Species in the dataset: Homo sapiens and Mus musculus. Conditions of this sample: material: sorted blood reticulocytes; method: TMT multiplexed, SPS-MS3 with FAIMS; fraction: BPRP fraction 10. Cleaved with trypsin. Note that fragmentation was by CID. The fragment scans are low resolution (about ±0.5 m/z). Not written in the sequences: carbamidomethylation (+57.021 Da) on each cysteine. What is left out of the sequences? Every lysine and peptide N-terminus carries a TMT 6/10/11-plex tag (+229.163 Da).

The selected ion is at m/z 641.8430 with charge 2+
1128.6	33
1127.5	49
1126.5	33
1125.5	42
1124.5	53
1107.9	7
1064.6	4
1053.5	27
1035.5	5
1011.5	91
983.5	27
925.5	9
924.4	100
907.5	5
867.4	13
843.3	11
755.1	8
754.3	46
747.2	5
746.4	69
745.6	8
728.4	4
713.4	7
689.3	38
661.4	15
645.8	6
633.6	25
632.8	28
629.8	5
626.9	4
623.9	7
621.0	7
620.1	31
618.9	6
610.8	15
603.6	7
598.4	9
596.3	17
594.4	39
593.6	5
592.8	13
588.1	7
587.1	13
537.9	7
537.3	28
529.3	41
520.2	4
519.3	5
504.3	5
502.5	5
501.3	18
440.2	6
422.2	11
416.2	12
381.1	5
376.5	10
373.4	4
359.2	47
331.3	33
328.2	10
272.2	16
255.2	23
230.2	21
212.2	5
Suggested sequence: EGLCGPPAPR [0.99]
Modifications: only the fixed ones | Elemental formula: C52[13C]4H92N15[15N]O16S | Monoisotopic mass: 1281.6702 Da | Share of listed intensity explained: 56% | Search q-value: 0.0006 | Protein match: PAS domain-containing serine/threonine-protein kinase (Pask, Q8CEE6) | Position in protein: 1355-1364 | Species: Mus musculus | Precursor neutral mass: 1281.671 Da | Order taken from the database: P7-A8, P9-R10
Peak assignments: {"924.4": "y9", "1011.5": "b8", "746.4": "b5", "359.2": "b1", "754.3": "y7", "529.3": "b3", "594.4": "y6", "689.3": "b4", "331.3": "a1", "537.3": "y5", "632.8": "parent-H2O^2", "255.2": "y2-NH3", "501.3": "a3", "272.2": "y2", "661.4": "a4", "867.4": "y8", "416.2": "b2", "422.2": "y4-H2O", "843.3": "b6", "925.5": "y9 13C", "440.2": "y4", "747.2": "b5 13C", "519.3": "y5-H2O", "907.5": "y9-NH3", "728.4": "b5-H2O"}